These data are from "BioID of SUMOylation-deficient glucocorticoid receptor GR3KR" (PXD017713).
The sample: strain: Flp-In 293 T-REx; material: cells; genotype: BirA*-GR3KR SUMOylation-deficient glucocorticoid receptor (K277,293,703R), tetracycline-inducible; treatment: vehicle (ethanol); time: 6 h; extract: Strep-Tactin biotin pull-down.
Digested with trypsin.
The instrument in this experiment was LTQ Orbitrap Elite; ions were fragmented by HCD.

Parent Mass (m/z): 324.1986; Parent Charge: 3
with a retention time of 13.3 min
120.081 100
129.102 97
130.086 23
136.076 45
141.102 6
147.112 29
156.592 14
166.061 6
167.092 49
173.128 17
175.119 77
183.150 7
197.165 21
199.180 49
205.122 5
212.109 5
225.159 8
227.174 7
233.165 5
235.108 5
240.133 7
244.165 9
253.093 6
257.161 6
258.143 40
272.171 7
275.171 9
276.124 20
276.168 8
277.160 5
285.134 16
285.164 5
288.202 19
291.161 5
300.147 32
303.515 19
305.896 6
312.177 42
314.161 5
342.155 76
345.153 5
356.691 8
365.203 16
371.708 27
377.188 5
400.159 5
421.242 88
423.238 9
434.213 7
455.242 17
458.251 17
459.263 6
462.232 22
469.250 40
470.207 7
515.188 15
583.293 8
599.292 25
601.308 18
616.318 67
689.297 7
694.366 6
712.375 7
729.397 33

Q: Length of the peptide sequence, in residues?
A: The peptide has 7 residues.

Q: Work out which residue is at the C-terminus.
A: Residue: lysine (K).

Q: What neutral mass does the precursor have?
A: 969.574 Da, the result of (m/z minus 1.00728) times 3.

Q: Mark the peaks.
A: {"147.112": "y(1) +K", "275.171": "y(2) +Q", "469.250": "y(3) +H(cam)", "616.318": "y(4) +F", "729.397": "y(5) +L", "365.203": "y(5)²⁺", "129.102": "y(1)-H2O", "130.086": "y(1)-NH3", "257.161": "y(2)-H2O", "258.143": "y(2)-NH3", "599.292": "y(4)-NH3", "300.147": "y(4)-NH3²⁺", "712.375": "y(5)-NH3", "356.691": "y(5)-NH3²⁺", "225.159": "b(2)-NH3", "455.242": "int. LFH(cam)", "583.293": "int. LFH(cam)Q", "120.081": "immonium F"}

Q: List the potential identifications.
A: KLLFH(cam)QK
Certainty: 0.90

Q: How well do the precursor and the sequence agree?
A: The mass error is -2.1 ppm, as the calculated m/z is 324.1993.

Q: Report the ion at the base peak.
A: The ion immonium F gives the peak at m/z 120.081; it corresponds to the immonium ion of phenylalanine.

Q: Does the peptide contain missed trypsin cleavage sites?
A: Number missed: 1, directly after K1.